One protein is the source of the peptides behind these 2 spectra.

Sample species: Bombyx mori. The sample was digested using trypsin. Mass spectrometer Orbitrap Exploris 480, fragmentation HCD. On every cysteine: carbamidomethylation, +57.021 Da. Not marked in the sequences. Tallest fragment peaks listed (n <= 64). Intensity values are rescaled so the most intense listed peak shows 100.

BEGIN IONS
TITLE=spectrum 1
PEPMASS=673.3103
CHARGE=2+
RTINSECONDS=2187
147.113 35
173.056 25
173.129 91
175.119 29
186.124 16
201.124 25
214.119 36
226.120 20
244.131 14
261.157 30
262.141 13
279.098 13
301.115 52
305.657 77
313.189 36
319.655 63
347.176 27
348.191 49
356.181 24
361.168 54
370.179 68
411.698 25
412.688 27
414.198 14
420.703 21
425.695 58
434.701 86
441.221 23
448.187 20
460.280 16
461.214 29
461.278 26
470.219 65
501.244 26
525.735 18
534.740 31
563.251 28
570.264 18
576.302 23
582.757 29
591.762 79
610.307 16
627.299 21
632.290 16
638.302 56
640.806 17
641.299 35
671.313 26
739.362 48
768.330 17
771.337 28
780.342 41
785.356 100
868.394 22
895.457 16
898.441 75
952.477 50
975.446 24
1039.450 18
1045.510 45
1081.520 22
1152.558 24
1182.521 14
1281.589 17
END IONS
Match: GDQFINTEHER
Conf.: 99%
Peak labels: 785.36 = y6; 898.44 = y7; 301.12 = b3; 1045.51 = y8; 175.12 = y1; 671.31 = y5; 173.06 = b2; 441.22 = y3; 448.19 = b4; 570.26 = y4; 768.33 = y6-NH3
Probably co-isolated: GTRGEHTEAEGGVYDISNK (3+), giving 147.11 = y1; 261.16 = y2; 348.19 = y3; 501.24 = b5; 576.30 = y5; 638.30 = b6; 739.36 = y6; 868.39 = b8; 895.46 = y8; 952.48 = y9; 1081.52 = y10; 1152.56 = y11; 1182.52 = b12; 1281.59 = b13

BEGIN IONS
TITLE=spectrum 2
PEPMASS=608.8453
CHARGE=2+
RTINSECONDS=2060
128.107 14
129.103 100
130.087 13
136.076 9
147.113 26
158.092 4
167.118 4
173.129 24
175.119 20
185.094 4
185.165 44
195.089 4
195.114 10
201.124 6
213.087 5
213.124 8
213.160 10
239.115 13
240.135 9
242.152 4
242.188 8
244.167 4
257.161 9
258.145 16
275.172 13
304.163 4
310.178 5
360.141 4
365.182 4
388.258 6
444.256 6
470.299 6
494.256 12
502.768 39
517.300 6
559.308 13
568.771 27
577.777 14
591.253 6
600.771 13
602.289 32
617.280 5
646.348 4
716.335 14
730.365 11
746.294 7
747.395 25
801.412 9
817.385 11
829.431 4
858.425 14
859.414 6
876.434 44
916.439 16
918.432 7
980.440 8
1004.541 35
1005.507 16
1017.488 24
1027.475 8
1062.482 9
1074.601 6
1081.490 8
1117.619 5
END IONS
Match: VLKETEELQK
Conf.: 99%
Peak labels: 129.10 = y1-H2O; 185.17 = a2; 876.43 = y7; 502.77 = y8²⁺; 1004.54 = y8; 147.11 = y1; 747.40 = y6; 258.15 = y2-NH3; 858.43 = y7-H2O; 559.31 = y9²⁺; 130.09 = y1-NH3; 275.17 = y2; 494.26 = y8-NH3²⁺; 730.37 = y6-NH3; 213.16 = b2; 257.16 = y2-H2O; 242.19 = LK internal; 859.41 = y7-NH3; 470.30 = b4; 517.30 = y4; 388.26 = y3; 1117.62 = y9; 646.35 = y5; 242.15 = LQ internal; 360.14 = ETE internal; 829.43 = b7

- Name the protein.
  Endoplasmic reticulum resident protein 29 (A0A8R1WIC2).

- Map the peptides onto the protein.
  VLKETEELQK (169-178), GDQFINTEHER (202-212).

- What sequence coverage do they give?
  The peptides include 21 of the 254 residues of the protein (8%).